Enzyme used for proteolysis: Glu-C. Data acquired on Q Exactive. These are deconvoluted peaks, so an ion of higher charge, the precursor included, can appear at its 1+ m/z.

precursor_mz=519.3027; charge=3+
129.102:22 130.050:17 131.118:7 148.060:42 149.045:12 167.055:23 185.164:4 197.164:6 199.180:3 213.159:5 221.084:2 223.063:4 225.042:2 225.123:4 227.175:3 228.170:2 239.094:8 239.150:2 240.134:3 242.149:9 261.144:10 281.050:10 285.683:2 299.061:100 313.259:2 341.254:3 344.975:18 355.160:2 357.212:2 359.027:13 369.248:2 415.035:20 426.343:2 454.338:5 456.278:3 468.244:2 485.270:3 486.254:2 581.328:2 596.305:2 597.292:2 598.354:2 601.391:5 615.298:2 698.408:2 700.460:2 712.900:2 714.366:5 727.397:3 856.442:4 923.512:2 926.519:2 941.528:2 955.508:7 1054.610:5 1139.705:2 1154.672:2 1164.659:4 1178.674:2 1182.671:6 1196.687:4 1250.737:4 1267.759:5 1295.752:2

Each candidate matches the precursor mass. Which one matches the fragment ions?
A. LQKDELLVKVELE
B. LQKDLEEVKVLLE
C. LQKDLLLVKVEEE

Answer B: LQKDLEEVKVLLE.

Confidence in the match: high
Assignments: 130.050 y1-H2O, 148.060 y1, 225.123 b2-NH3, 242.149 b2, 261.144 y2, 341.254 internal-KVL, 357.212 internal-KDL, 454.338 internal-KVLL, 456.278 internal-EVKV, 468.244 b4-NH3, 485.270 b4, 486.254 internal-KDLE, 581.328 b5-NH3, 598.354 b5, 601.391 y5, 700.460 y6, 712.900 y12-H2O(2+), 727.397 b6, 856.442 b7, 955.508 b8, 1054.610 y9-NH3, 1154.672 a10, 1164.659 b10-H2O, 1182.671 b10, 1267.759 a11, 1295.752 b11